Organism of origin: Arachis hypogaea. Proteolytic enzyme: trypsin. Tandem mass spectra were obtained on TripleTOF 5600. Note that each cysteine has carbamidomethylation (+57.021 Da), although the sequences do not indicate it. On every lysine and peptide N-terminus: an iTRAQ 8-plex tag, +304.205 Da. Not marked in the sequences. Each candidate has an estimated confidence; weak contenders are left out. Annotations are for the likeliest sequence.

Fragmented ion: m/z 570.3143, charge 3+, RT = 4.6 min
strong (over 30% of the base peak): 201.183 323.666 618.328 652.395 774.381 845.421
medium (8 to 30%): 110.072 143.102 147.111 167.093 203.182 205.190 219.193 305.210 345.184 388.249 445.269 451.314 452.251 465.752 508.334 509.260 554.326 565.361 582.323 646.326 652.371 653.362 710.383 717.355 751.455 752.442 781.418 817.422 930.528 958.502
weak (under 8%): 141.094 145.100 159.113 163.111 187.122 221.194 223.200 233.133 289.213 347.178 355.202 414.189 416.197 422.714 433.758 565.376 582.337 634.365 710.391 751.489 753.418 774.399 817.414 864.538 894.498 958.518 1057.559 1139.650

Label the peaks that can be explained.
451.314 → y1
508.334 → y2
565.361 → y3
652.395 → y4
751.455 → y5
864.538 → y6
452.251 → b1
509.260 → b2
646.326 → b3
323.666 → b3++
717.355 → b4
774.381 → b5
845.421 → b6
958.502 → b7
1057.559 → b8
634.365 → y4-H2O
445.269 → b2-CH4SO
582.323 → b3-CH4SO
653.362 → b4-CH4SO
710.383 → b5-CH4SO
781.418 → b6-CH4SO
894.498 → b7-CH4SO
618.328 → a3
817.422 → a6
110.072 → immonium H
305.210 → tag ion

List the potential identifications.
M(ox)GHAGAIVSGGK
Estimated confidence: near certain